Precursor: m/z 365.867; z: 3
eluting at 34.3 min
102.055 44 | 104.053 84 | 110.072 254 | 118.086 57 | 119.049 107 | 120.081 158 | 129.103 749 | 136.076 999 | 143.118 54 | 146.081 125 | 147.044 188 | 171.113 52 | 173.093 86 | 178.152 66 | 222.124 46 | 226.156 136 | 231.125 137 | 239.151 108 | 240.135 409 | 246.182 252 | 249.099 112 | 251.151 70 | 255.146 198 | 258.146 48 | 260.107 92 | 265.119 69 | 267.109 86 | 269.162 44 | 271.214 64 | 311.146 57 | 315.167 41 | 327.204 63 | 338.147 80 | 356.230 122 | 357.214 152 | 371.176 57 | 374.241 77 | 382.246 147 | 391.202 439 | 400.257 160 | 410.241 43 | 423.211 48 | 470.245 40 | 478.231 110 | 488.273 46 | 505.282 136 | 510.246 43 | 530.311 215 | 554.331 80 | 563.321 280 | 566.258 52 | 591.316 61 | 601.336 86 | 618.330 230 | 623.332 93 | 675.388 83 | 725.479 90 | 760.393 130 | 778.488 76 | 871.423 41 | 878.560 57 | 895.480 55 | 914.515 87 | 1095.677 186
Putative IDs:
- YEKGIMQKV (confidence 0.99)
PTMs: none; Calculated monoisotopic mass: 1094.5794 Da; Cleavages seen: 6 of 8; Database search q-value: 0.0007; Measured neutral mass: 1094.579 Da
Matched peaks:
* 102.055 = E immonium
* 104.053 = M immonium
* 118.086 = y1
* 136.076 = Y immonium
* 246.182 = y2
* 265.119 = a2
* 315.167 = int EKG
* 356.230 = y3-18
* 357.214 = y3-17
* 374.241 = y3
* 478.231 = b4
* 505.282 = y4
* 563.321 = a5
* 591.316 = b5
* 601.336 = y5-17
* 675.388 = y6
* 914.515 = y8-18
Another precursor seems to contribute: AEHLDFKHV, charge 3, m/z 365.86; its peaks: y2 255.146, b3 338.147, y4 530.311, b5 566.258, y7 895.480

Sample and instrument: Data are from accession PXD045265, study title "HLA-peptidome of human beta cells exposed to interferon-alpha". This sample is of Homo sapiens origin. Experimental condition: strain: ECN90 beta-cell line; material: pancreatic beta cells; treatment: interferon-alpha; fraction: odd HPLC fractions pool. The workflow contained no protease digestion step. Acquired on Q Exactive HF.